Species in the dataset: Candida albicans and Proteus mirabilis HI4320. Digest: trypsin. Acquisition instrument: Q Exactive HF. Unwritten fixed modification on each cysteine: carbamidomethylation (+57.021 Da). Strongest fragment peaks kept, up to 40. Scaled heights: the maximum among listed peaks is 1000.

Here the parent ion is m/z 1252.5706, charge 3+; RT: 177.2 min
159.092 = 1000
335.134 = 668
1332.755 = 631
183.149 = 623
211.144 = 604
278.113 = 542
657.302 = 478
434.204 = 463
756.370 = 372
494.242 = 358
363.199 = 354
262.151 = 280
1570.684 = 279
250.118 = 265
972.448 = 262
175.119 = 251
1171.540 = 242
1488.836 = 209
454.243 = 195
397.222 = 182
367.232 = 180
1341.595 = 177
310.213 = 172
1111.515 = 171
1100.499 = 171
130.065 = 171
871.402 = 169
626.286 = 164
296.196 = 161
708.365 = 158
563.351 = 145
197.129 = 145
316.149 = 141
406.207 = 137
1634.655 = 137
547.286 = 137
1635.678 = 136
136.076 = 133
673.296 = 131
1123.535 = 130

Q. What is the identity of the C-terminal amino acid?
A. Arginine, written R.

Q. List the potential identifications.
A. NYGVIYDTNAWTDVLPLWGGDSM(+15.99)AQTDVYMTSR 0.99

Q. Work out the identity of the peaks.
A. 136.08 [imm. Y] | 159.09 [imm. W] | 175.12 [y1] | 183.15 [int. LP-CO] | 211.14 [int. LP] | 250.12 [a2] | 262.15 [y2] | 278.11 [b2] | 310.21 [int. VLP] | 316.15 [int. TDV] | 335.13 [b3] | 363.20 [y3] | 397.22 [int. PLW] | 406.21 [a4] | 434.20 [b4] | 454.24 [int. PLWG] | 494.24 [y4] | 547.29 [b5] | 657.30 [y5] | 756.37 [y6] | 871.40 [y7] | 972.45 [y8] | 1100.50 [y9] | 1111.52 [b10] | 1171.54 [y10] | 1570.68 [y15-CH4SO]